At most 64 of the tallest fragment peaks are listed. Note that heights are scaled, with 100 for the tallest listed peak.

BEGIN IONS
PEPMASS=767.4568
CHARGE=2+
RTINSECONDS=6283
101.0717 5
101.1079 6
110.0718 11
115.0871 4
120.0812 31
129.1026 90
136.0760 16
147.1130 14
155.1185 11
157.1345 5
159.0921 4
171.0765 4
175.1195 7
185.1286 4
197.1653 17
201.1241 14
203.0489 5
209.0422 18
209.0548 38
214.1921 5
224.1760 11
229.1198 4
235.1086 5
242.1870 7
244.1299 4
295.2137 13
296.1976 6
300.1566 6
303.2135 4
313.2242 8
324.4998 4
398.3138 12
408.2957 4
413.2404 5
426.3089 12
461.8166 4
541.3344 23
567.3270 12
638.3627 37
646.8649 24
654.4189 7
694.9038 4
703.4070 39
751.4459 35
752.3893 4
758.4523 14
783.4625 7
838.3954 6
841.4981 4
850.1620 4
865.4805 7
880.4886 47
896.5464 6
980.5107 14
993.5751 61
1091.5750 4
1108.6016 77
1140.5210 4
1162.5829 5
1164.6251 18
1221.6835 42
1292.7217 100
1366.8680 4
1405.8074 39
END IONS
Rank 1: KLALDIEIATYRK (near certain)
Calculated monoisotopic mass: 1532.8926 Da; Matched intensity: 77%; Order taken from the database: T10-Y11
Peak annotations: y11 (1292.7217) | y1-H2O (129.1026) | y9 (1108.6016) | y8 (993.5751) | y7 (880.4886) | y10 (1221.6835) | y12²⁺ (703.4070) | y12 (1405.8074) | y5 (638.3627) | y6 (751.4459) | y11²⁺ (646.8649) | b5 (541.3344) | immonium Y (136.0760) | p-H2O²⁺ (758.4523) | LD-CO internal (201.1241) | y1 (147.1130) | b3-H2O (295.2137) | a4 (398.3138) | y4 (567.3270) | b4 (426.3089) | b2-H2O (224.1760) | b3 (313.2242) | b7 (783.4625) | b2 (242.1870) | b6 (654.4189) | ALD internal (300.1566) | a1 (101.1079) | b3-NH3 (296.1976) | b8 (896.5464) | LA-CO internal (157.1345) | LALD internal (413.2404) | a2 (214.1921) | y2 (303.2135) | y9-NH3 (1091.5750) | LD internal (229.1198) | LA internal (185.1286) | b4-H2O (408.2957)

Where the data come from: The sample under study is from Homo sapiens. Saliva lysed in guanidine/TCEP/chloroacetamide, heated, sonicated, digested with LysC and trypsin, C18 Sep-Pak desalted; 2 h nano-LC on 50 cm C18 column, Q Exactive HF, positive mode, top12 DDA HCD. Experimental condition: material: stimulated saliva; extract: LysC and trypsin digest; method: nano-LC C18 reversed phase, Q Exactive HF, top12 DDA HCD. Fragmentation by HCD.